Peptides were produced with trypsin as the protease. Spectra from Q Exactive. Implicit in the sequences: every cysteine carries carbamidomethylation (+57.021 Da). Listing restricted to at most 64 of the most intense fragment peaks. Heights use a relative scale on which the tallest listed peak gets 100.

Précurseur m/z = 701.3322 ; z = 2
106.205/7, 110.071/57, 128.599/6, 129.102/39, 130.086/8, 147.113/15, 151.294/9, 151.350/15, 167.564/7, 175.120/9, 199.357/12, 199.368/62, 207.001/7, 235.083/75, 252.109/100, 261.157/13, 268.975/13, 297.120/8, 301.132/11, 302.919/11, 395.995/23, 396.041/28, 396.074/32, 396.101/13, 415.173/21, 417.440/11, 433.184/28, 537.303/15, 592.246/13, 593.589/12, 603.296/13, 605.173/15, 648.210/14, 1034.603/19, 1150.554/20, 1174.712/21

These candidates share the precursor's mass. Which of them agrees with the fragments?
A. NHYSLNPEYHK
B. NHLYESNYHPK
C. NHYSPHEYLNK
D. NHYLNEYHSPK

C
Matched b and y ions by option: 4 for A, 3 for B, 7 for C and 4 for D.

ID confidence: 0.99
Ions assigned: 147.11 (y1), 261.16 (y2), 537.30 (y4), 1150.55 (y9), 252.11 (b2), 415.17 (b3), 433.18 (b7^2), 129.10 (y1-H2O), 130.09 (y1-NH3), 235.08 (b2-NH3), 301.13 (int(HY)), 110.07 (immonium H)